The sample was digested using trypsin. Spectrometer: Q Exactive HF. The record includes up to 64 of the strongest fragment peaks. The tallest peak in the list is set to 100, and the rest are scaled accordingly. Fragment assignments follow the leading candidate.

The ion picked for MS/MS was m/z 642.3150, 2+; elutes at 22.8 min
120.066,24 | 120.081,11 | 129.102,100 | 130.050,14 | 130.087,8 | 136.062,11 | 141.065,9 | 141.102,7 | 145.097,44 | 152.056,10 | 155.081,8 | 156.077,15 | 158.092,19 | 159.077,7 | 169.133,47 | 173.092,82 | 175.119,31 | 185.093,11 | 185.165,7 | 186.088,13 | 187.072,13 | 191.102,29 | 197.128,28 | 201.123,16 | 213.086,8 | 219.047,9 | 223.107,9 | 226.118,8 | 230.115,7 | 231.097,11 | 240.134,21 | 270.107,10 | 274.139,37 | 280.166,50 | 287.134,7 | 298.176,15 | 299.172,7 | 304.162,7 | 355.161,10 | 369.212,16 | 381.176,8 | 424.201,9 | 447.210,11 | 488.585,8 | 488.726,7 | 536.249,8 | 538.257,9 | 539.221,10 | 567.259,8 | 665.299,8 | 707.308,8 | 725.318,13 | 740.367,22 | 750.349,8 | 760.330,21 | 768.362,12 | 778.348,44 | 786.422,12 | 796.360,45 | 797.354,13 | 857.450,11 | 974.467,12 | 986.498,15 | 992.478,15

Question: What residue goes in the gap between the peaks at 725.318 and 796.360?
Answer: A gap of 71.042 fits alanine (A), residue mass 71.037.

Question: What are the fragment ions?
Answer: 120.066 -> y1 +T, 191.102 -> y2 +A, 567.259 -> b5, 725.318 -> b7 +SA, 796.360 -> b8 +A, 447.210 -> b9 2+ +P, 992.478 -> b10 +V, 173.092 -> y2-H2O, 274.139 -> y3-H2O, 240.134 -> b2-H2O, 355.161 -> b3-H2O, 707.308 -> b7-H2O, 778.348 -> b8-H2O, 974.467 -> b10-H2O, 538.257 -> b11-H2O 2+, 768.362 -> a8, 230.115 -> int. SAA, 280.166 -> int. PVT-H2O, 298.176 -> int. PVT, 369.212 -> int. APVT

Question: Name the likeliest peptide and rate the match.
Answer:
1) EKDGHSAAPVTAT - 99%